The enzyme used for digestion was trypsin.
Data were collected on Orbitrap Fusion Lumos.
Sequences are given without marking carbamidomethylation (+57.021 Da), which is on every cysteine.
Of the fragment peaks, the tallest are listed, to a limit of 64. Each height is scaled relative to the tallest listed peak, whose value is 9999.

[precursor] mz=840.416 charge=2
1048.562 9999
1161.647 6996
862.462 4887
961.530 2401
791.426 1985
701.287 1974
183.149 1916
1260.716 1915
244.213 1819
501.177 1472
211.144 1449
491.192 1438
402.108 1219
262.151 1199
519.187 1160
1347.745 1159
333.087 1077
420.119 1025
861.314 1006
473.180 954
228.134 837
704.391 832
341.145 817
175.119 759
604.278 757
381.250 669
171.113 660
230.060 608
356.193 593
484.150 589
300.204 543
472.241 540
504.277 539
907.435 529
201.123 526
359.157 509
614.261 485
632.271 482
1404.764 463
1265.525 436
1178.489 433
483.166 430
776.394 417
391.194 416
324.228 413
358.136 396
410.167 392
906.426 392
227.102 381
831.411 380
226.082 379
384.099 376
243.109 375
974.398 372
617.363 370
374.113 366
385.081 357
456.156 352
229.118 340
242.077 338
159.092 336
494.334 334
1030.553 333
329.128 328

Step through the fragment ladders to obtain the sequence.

From precursor m/z 840.416 and charge 2+, the neutral mass comes to 1678.817 Da.

From a start of water plus a proton (19.018), the y ions read from the C-terminal end:
y1 175.119: +156.101 = R
y2 262.151: +87.032 = S
y3 391.194: +129.043 = E
y4 504.277: +113.083 = L/I
y5 617.363: +113.086 = L/I
y6 704.391: +87.028 = S
y7 791.426: +87.035 = S
y8 862.462: +71.036 = A
y9 961.530: +99.068 = V
y10 1048.562: +87.032 = S
y11 1161.647: +113.085 = L/I
y12 1260.716: +99.069 = V
y13 1347.745: +87.029 = S
y14 1404.764: +57.019 = G
Gap from the last y ion to MH+: 275.06 = a gap (could be C(+57.02) + D, in either order)

b series, N-terminal end first, starting from the mass of a proton (1.007):
b ion 333.087: +332.080 = a stretch that the mass alone does not identify
b ion 420.119: +87.032 = S
b ion 519.187: +99.068 = V
b ion 632.271: +113.084 = L/I

That gives {275.06}GSVLSVASSLLESR; these steps do not settle the rest. L = Leu or Ile.

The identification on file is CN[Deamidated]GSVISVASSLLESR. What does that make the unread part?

Gap 275.06 -> C[Carbamidomethyl]N[Deamidated] (275.058)
The peptide's calculated mass is 1678.820 Da.

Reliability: confident, 99%
Fragment ions:
175.119,y1
262.151,y2
391.194,y3
504.277,y4
617.363,y5
704.391,y6
791.426,y7
862.462,y8
961.530,y9
1048.562,y10
1161.647,y11
1260.716,y12
1347.745,y13
1404.764,y14
333.087,b3
420.119,b4
519.187,b5
632.271,b6
1030.553,y10-H2O
402.108,b4-H2O
501.177,b5-H2O
614.261,b6-H2O
701.287,b7-H2O
491.192,a5
604.278,a6
831.411,precursor-H2O++
171.113,int VA
201.123,int IS
359.157,int N[Deamidated]GSV